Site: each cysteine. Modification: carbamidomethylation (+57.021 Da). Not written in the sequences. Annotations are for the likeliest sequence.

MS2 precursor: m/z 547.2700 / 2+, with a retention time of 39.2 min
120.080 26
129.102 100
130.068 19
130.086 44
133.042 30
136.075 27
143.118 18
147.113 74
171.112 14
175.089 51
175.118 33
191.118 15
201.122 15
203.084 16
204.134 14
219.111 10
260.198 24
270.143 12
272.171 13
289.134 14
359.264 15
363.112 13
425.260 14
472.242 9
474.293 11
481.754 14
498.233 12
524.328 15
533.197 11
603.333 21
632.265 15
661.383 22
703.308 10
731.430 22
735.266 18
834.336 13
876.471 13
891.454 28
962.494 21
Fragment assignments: 129.102 [y1-H2O] | 130.086 [y1-NH3] | 133.042 [imm C(cam)] | 147.113 [y1] | 175.089 [a2] | 203.084 [b2] | 260.198 [y2] | 289.134 [int CK] | 359.264 [y3] | 363.112 [b3] | 472.242 [int KEDV] | 474.293 [y4] | 481.754 [y8^2] | 533.197 [int CKED] | 603.333 [y5] | 731.430 [y6] | 735.266 [b6] | 834.336 [b7] | 891.454 [y7] | 962.494 [y8]
Best match: MACKEDVLK
Confidence in the match: secure
Formula: C45H80N12O15S2
Share of listed intensity explained: 63%
Backbone bonds with an ion: 8 of 8
From protein: Golgi apparatus protein 1 (Glg1, Q62638)
Location: 749-757
Species: Rattus norvegicus
Observed mass: 1092.525 Da

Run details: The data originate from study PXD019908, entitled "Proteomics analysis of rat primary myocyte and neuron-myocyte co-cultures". Sample organism: Rattus norvegicus. Protease for the digest: trypsin. The instrument used was Q Exactive.